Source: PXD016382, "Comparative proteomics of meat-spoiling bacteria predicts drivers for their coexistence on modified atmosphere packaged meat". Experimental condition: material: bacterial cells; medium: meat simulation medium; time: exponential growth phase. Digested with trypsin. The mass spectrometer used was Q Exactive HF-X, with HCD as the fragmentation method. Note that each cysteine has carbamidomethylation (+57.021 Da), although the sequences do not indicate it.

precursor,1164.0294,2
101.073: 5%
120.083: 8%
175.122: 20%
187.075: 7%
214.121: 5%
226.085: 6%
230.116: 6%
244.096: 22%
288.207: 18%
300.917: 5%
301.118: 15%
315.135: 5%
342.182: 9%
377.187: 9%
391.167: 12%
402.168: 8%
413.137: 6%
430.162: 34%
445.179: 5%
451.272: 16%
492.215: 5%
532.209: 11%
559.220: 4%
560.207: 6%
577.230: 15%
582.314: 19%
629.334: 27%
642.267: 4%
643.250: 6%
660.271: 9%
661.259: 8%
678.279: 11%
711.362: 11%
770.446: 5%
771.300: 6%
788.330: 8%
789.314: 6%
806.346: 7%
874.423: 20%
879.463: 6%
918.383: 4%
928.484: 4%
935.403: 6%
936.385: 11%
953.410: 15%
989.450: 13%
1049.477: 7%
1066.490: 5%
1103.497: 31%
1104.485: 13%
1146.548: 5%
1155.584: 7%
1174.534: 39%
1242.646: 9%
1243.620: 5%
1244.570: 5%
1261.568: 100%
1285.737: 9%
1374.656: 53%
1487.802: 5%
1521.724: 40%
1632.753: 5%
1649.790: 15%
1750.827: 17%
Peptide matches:
1) DANEFTQFLSANDYEMYIR | confident
Calculated monoisotopic mass: 2326.0212 Da | Error: +9.9 ppm | Explained intensity: 82% | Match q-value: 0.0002 | Taxon: Carnobacterium maltaromaticum | Measured neutral mass: 2326.044 Da | Residues whose order the peaks leave open: D1-A2
Assigned peaks:
ion	m/z
y1	175.122
y2	288.207
y3	451.272
y4	582.314
y5	711.362
y6	874.423
y7	989.450
y8	1103.497
y9	1174.534
y10	1261.568
y11	1374.656
y12	1521.724
y13	1649.790
y14	1750.827
b2	187.075
b3	301.118
b4	430.162
b5	577.230
b6	678.279
b7	806.346
b8	953.410
b9	1066.490
y13-NH3	1632.753
b4-NH3	413.137
b5-H2O	559.220
b5-NH3	560.207
b6-H2O	660.271
b6-NH3	661.259
b7-H2O	788.330
b7-NH3	789.314
b8-H2O	935.403
b8-NH3	936.385
b9-NH3	1049.477
a4	402.168
int(NE-H2O)	226.085
int(TQ)	230.116
int(NE)	244.096
int(ANE)	315.135
int(FTQ)	377.187
int(NEF)	391.167
int(NEFT)	492.215
imm(Q)	101.073
imm(F)	120.083